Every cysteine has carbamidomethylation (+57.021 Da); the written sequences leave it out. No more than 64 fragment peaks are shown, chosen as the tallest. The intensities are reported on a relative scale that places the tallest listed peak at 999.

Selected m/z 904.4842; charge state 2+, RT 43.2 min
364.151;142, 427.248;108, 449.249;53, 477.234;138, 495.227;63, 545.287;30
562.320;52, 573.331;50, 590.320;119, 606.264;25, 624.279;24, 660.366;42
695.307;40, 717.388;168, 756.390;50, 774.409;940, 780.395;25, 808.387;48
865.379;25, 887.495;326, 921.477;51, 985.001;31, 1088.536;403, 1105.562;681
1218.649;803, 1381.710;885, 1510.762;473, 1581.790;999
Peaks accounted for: y5+ 573.331, y6+ 660.366, y7+ 717.388, y8+ 774.409, y9+ 887.495, y10+ 1105.562, y11+ 1218.649, y12+ 1381.710, y13+ 1510.762, y14+ 1581.790, b5+ 590.320, b7+ 921.477, y10-NH3+ 1088.536, a5+ 562.320, AEY internal 364.151, IAEY internal 477.234, YIW(diox) internal 495.227
Top candidate: IIAEYIW(diox)IGGSGIDLR
Confidence: 90%
PTMs: dioxidation on W7; Chemical formula: C83H130N20O25; Calculated mass: 1806.9516 Da; Explained intensity: 93%; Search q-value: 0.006

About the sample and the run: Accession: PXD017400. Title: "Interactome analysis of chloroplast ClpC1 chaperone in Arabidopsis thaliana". The sample under study is from Arabidopsis thaliana. Sample details: material: rosette leaf, StrepTactin affinity eluate. Digestion protease: trypsin. The mass spectrometer was Q Exactive.